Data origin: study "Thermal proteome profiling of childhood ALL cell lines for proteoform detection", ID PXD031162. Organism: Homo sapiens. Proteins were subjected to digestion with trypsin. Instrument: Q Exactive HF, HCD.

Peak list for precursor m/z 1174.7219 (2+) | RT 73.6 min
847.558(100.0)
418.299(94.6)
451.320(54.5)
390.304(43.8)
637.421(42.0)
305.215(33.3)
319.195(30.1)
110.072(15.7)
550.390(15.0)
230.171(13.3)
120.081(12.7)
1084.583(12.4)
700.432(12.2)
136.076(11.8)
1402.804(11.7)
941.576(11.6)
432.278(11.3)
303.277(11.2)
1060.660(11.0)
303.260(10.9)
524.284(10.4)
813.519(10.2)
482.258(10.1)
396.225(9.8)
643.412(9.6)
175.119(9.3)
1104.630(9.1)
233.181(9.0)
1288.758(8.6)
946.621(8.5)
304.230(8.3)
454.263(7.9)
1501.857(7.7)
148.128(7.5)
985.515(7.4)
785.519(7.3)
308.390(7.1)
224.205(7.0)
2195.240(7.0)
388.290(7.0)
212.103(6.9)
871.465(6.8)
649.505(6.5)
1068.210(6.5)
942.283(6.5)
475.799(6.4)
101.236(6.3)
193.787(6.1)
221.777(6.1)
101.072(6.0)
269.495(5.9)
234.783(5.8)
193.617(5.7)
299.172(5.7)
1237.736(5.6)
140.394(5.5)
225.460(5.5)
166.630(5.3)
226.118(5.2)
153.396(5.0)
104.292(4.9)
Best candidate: [TMTpro]-LPQGLQYALNVPISVK[TMTpro]
Reliability: near certain
Close rivals: none
Modifications: a TMTpro tag on the N-terminus and a TMTpro tag on K16
Chemical formula: C97[13C]14H184N22[15N]4O28
Theoretical neutral mass: 2347.4124 Da
Backbone bonds with an ion: 12 of 15
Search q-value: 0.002
Fragment annotation:
- imm(Q), 101.072
- imm(Y), 136.076
- PQ internal, 226.118
- QGL internal, 299.172
- tag ion, 305.215
- a1, 390.304
- PQGL internal, 396.225
- b1, 418.299
- y1, 451.320
- PQGLQ internal, 524.284
- y2, 550.390
- y3, 637.421
- b3, 643.412
- b4, 700.432
- a5, 785.519
- b5, 813.519
- y5, 847.558
- b6, 941.576
- y6, 946.621
- y7, 1060.660
- b7, 1104.630
- b9, 1288.758
- b10, 1402.804
- b11, 1501.857